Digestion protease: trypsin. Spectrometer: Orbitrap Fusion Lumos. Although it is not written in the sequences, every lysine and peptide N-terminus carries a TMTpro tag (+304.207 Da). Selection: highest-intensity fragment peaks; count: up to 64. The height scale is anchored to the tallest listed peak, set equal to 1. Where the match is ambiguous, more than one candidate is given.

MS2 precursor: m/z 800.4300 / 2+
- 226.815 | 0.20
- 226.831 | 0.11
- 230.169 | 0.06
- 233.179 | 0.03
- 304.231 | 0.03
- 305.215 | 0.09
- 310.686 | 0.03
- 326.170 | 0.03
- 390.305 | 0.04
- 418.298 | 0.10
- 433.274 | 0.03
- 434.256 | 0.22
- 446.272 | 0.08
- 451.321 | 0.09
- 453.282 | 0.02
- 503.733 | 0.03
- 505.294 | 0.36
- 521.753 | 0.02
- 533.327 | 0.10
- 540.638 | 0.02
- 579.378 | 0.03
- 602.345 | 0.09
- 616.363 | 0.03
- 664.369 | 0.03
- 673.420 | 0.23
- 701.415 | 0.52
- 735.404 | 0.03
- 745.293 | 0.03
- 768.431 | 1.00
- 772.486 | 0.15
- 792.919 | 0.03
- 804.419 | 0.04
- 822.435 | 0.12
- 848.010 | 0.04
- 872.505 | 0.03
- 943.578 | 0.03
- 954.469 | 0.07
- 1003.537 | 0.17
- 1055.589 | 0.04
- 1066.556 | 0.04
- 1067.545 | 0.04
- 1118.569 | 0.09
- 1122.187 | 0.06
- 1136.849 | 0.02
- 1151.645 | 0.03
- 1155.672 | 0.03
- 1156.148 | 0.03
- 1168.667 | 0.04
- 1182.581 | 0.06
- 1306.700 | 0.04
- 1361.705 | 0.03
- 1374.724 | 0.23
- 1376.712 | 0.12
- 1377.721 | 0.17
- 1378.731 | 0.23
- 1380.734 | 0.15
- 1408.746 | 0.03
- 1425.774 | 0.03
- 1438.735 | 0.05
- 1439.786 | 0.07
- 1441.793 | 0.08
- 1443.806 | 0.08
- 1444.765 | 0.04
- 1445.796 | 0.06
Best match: IDMASPFIVM[+15.9949]R, 0.90
Mods: oxidation on M10
Formula: C65[13C]7H119N15[15N]2O19S2
Monoisotopic mass: 1598.8485 Da
Error: -1.9 ppm
Explained intensity: 32%
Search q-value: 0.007
Fragment annotation: 305.215 cleaved tag, 390.305 a1, 418.298 b1, 533.327 b2, 664.369 b3, 735.404 b4, 768.431 precursor-CH4SO^2, 804.419 b5-H2O, 822.435 b5, 872.505 y8-CH4SO, 1003.537 y9-CH4SO, 1066.556 b7, 1067.545 y9, 1118.569 y10-CH4SO, 1182.581 y10
Likely interfering peptide: QLNLGLPDLASR [z=2] - 446.272 y4, 1055.589 y10, 1155.672 b8, 1168.667 y11